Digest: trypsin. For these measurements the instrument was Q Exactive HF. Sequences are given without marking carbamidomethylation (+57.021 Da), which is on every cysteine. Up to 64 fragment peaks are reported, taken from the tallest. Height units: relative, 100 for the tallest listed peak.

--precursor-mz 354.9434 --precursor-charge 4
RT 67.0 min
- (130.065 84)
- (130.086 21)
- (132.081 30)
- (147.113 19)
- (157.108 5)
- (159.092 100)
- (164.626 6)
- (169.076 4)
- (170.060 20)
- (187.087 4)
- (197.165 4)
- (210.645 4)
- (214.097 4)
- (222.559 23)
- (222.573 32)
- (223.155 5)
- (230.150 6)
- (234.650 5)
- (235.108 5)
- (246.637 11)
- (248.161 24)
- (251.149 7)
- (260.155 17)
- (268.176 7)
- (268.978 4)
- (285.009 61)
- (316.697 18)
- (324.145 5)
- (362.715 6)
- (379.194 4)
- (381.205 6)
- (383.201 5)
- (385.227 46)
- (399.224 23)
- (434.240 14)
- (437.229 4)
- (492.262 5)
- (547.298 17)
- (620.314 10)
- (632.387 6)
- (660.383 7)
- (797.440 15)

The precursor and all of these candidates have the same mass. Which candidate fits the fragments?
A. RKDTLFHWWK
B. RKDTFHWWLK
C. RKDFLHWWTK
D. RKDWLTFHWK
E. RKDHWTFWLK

C, which is RKDFLHWWTK. Count the b and y ions that match: 1 for A, 1 for B, 10 for C, 1 for D and 1 for E.

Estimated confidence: 0.99
Peak labels: y1-17 (130.086), y1 (147.113), W immonium (159.092), y2-18 (230.150), y2 (248.161), b2-17 (268.176), y5(2+) (379.194), b3-17 (383.201), b6(2+) (399.224), y3 (434.240), internal LHW (437.229), b7(2+) (492.262), b4 (547.298), y4 (620.314), a5 (632.387), b5 (660.383), b6 (797.440)